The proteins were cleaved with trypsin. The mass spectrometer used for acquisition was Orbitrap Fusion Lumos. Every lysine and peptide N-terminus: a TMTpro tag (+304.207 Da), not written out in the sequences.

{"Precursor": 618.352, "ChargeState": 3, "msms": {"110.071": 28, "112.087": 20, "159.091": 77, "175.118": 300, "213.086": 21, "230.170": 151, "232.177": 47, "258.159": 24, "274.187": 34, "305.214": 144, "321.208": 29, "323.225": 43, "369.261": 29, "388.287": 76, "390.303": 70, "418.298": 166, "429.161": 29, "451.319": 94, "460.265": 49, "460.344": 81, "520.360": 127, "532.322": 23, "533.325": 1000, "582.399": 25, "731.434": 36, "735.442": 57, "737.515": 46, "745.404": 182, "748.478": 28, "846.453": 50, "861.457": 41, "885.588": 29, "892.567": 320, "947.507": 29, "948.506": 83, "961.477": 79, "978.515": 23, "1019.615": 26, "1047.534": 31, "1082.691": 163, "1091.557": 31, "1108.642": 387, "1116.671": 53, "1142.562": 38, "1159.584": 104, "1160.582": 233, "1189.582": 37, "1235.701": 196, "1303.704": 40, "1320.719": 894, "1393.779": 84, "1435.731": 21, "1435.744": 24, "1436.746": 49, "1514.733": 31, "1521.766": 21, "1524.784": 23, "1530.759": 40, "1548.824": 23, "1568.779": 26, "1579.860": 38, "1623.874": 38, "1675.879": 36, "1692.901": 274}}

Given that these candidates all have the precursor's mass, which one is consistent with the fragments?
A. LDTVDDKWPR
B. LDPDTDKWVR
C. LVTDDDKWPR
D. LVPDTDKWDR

B, peptide LDPDTDKWVR.

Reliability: 99%
Ion assignments: 533.325 b2, 1320.719 y8, 1108.642 y6, 892.567 y4, 175.118 y1, 745.404 b4, 418.298 b1, 305.214 intact tag, 1393.779 b7, 961.477 b6, 159.091 imm. W, 390.303 a1, 846.453 b5, 460.265 y3, 861.457 int PDTDK, 1303.704 y8-NH3, 1579.860 b8, 274.187 y2, 1047.534 int PDTDKW, 429.161 int DPDT, 1435.744 y9, 213.086 int DP, 112.087 imm. R-NH3